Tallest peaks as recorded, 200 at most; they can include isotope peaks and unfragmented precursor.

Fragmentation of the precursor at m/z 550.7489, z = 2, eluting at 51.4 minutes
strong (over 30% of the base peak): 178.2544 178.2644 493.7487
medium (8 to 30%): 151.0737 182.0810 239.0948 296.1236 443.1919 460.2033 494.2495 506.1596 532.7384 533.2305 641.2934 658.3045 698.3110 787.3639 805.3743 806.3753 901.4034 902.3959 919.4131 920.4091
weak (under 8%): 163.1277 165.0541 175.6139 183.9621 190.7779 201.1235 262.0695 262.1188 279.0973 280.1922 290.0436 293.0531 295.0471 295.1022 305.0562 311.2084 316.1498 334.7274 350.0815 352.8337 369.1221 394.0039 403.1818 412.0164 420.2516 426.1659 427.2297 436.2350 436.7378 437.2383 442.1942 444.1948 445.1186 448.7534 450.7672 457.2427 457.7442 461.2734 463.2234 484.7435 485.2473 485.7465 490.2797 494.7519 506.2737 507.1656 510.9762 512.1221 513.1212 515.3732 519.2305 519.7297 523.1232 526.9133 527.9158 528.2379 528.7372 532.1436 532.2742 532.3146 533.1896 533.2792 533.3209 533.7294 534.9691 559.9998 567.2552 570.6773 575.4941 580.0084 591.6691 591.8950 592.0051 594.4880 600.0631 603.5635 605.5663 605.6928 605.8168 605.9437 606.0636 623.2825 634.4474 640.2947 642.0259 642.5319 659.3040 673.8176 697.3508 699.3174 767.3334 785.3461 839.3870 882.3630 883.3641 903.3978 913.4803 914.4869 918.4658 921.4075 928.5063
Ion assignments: 182.08 = y1 +Y | 296.12 = y2 +N | 443.19 = y3 +F | 641.29 = y5 +PT | 698.31 = y6 +G | 785.35 = y7 +S | 201.12 = b2 +VT | 316.15 = b3 +D | 403.18 = b4 +S | 460.20 = b5 +G | 658.30 = b7 +PT | 805.37 = b8 +F | 919.41 = b9 +N | 279.10 = y2-NH3 | 426.17 = y3-NH3 | 623.28 = y5-H2O | 767.33 = y7-H2O | 882.36 = y8-H2O | 442.19 = b5-H2O | 640.29 = b7-H2O | 787.36 = b8-H2O | 901.40 = b9-H2O | 902.40 = b9-NH3 | 444.19 = y3 iso1 | 659.30 = b7 iso1 | 699.32 = y6 iso1 | 806.38 = b8 iso1 | 883.36 = y8-H2O iso1 | 903.40 = b9-NH3 iso1 | 920.41 = b9 iso1 | 921.41 = b9 iso2
Assignment: VTDSGPTFNY
How sure: 0.99
Precursor mass error: +0.9 ppm; Backbone bonds with an ion: 7 of 9; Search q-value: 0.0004; Protein match: DNA topoisomerase 2-alpha (TOP2A, P11388); Protein positions: 1118-1127

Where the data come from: Sample from Homo sapiens. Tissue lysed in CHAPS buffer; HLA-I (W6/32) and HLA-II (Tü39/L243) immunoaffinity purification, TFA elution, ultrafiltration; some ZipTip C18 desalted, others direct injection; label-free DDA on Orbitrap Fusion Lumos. Sample conditions: material: brain tumor tissue; clinical group: medulloblastoma; extract: HLA class I immunoprecipitation (W6/32). Sample preparation did not include digestion with a protease. Fragment spectra were generated by CID and measured on Orbitrap Fusion Lumos.